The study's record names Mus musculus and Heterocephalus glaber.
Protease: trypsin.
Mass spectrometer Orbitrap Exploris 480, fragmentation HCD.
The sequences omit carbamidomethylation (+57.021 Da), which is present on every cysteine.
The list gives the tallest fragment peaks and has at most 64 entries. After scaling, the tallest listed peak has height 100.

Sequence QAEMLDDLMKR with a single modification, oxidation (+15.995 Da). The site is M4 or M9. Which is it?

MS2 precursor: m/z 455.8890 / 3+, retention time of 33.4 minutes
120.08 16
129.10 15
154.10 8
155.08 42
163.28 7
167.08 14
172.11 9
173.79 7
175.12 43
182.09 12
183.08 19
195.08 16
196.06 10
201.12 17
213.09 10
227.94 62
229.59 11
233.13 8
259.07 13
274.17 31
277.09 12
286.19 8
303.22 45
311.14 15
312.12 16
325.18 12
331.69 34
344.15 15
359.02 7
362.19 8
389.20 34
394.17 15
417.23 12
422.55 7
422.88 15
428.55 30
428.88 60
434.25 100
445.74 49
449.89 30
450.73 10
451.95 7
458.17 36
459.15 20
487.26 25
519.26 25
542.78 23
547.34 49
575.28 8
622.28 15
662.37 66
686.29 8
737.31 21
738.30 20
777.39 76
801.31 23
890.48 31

Localized to M4: QAEM[+15.9949]LDDLMKR. y3+ at 434.25, y5+ at 662.37 and y6+ at 777.39: consistent with M4, not with M9.

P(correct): 0.99
Peak annotations:
y3+ 434.25
y6+ 777.39
y5+ 662.37
y4+ 547.34
y7++ 445.74
y2+ 303.22
y1+ 175.12
b4-H2O+ 458.17
y6++ 389.20
y5++ 331.69
y7+ 890.48
y4++ 274.17
p-H2O+++ 449.89
y8-CH4SO++ 487.26
y8++ 519.26
b7-H2O+ 801.31
b4-NH3+ 459.15
b2-NH3+ 183.08
b3-NH3+ 312.12
internal LDD 344.15
b3-H2O+ 311.14
internal EM[+15.9949]-H2O 259.07
internal EM[+15.9949] 277.09
b2-H2O+ 182.09
y3-NH3+ 417.23
a2+ 172.11
b6-H2O+ 686.29
y2-NH3+ 286.19